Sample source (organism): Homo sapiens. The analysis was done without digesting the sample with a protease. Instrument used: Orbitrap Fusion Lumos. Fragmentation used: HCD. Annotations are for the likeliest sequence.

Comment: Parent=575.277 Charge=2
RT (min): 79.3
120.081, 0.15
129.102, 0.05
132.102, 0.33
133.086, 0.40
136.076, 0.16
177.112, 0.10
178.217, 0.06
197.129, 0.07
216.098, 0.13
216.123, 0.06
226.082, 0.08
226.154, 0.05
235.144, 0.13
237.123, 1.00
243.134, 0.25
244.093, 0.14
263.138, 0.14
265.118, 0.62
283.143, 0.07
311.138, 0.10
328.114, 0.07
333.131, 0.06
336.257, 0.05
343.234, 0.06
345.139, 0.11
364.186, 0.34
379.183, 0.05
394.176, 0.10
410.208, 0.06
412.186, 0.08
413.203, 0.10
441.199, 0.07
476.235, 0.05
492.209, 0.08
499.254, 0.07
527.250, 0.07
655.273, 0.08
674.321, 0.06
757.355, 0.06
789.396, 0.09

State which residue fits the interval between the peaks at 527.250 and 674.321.
The separation is 147.071, consistent with phenylalanine (F) at residue mass 147.068.

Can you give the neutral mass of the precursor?
It comes to 1148.539 Da, via (m/z − 1.00728) × 2.

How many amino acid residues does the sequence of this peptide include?
Length: 9 residues.

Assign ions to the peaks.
[(132.102, "y1 +L"), (476.235, "y4 +TNE"), (265.118, "b2 +TY"), (364.186, "b3 +V"), (527.250, "b4 +Y"), (674.321, "b5 +F"), (243.134, "y2-H2O"), (757.355, "b6-H2O"), (237.123, "a2"), (499.254, "a4"), (216.098, "int. TN"), (226.082, "int. NE-H2O"), (235.144, "int. YV-CO"), (244.093, "int. NE"), (263.138, "int. YV"), (283.143, "int. YF-CO"), (311.138, "int. YF"), (345.139, "int. TNE"), (394.176, "int. YFT-H2O"), (410.208, "int. VYF"), (412.186, "int. YFT"), (492.209, "int. FTNE"), (120.081, "imm. F"), (136.076, "imm. Y")]

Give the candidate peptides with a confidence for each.
  TYVYFTNEL [99%]

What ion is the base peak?
The ion at m/z 237.123 is a2, corresponding to the first 2 residues (TY), charge 1+, minus CO.

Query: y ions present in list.
y1 and y4.

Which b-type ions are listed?
b2, b3, b4 and b5.